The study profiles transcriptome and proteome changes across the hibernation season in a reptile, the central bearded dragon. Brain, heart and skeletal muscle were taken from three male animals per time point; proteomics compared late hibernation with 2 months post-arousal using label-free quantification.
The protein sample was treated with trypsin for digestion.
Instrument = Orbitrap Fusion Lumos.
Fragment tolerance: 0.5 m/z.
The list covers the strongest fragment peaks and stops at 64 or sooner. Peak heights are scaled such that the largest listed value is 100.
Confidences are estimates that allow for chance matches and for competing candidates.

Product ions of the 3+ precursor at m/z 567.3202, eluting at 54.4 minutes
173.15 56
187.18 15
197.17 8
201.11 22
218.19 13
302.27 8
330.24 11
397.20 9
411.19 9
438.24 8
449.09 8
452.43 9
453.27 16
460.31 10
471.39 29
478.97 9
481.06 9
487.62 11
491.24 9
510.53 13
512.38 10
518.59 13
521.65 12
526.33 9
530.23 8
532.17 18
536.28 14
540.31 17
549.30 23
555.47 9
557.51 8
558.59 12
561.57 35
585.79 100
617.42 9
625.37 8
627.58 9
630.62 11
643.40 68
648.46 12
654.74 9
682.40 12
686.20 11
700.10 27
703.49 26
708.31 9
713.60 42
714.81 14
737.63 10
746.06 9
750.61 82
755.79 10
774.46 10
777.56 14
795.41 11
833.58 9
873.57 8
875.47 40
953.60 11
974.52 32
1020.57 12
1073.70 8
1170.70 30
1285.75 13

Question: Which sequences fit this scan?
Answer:
- SLTLDPVVTAKDIEAK: 99%

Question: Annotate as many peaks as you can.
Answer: {"y11++": 585.79, "y14++": 750.61, "y12++": 643.40, "a2+": 173.15, "y8+": 875.47, "precursor-H2O+++": 561.57, "y9+": 974.52, "y11+": 1170.70, "y13++": 700.10, "y6+": 703.49, "b2+": 201.11, "b15++": 777.56, "y12+": 1285.75, "y2+": 218.19, "y4+": 460.31, "b5-H2O+": 512.38, "y7+": 774.46, "b4-H2O+": 397.20, "y9-H2O++": 478.97, "b5+": 530.23, "y8++": 438.24, "y10+": 1073.70, "b3+": 302.27}